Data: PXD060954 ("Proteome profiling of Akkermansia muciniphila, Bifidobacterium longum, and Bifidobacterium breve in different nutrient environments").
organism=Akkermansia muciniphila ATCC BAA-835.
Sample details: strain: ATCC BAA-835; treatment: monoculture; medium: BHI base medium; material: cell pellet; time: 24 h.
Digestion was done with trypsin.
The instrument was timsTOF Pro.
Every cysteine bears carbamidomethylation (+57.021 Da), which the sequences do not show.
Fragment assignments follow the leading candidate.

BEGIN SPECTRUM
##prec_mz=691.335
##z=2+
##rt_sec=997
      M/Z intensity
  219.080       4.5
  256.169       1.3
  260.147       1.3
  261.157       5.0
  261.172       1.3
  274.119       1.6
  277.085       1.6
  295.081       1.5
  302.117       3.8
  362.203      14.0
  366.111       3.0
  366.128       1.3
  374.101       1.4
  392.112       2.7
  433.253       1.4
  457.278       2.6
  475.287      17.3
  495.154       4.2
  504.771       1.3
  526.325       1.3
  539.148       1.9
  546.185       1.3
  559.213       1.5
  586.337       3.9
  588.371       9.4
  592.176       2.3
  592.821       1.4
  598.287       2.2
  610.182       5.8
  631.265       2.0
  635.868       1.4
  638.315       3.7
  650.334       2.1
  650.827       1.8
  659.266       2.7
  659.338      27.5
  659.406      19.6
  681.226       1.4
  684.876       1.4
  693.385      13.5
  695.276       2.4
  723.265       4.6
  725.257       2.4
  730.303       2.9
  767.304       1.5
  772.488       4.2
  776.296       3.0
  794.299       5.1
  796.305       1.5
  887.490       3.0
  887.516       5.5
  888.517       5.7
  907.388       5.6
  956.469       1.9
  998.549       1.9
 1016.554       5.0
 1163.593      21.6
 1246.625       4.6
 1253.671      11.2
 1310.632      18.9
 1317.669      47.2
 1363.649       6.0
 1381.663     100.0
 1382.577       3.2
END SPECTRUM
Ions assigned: b2 = 219.080 | y3 = 261.157 | b3-CH4SO = 302.117 | y4 = 362.203 | b3 = 366.111 | int M(ox)ED-H2O = 374.101 | int M(ox)ED = 392.112 | y5-H2O = 457.278 | y5 = 475.287 | b4 = 495.154 | int M(ox)M(ox)ED = 539.148 | b5-CH4SO = 546.185 | y6 = 588.371 | b5-H2O = 592.176 | b5 = 610.182 | b6-CH4SO = 659.266 | p-CH4SO 2+ = 659.338 | y7 = 659.406 | a6 = 695.276 | b6 = 723.265 | b7-CH4SO = 730.303 | y8 = 772.488 | b7-H2O = 776.296 | b7 = 794.299 | y9 = 887.516 | y9 isotope = 888.517 | b8 = 907.388 | b9-CH4SO = 956.469 | y10-H2O = 998.549 | y10 = 1016.554 | y11 = 1163.593 | y12-CH4SO = 1246.625 | y12 = 1310.632 | p = 1381.663
Proposed peptides: {"AM(ox)M(ox)EDIAILTGGK": "99%"}
Mods: oxidation on M2 and oxidation on M3 | Formula: C57H100N14O21S2 | Share of listed intensity explained: 72% | From protein: Chaperonin GroEL (groEL, B2UKV8) | Observed mass: 1380.655 Da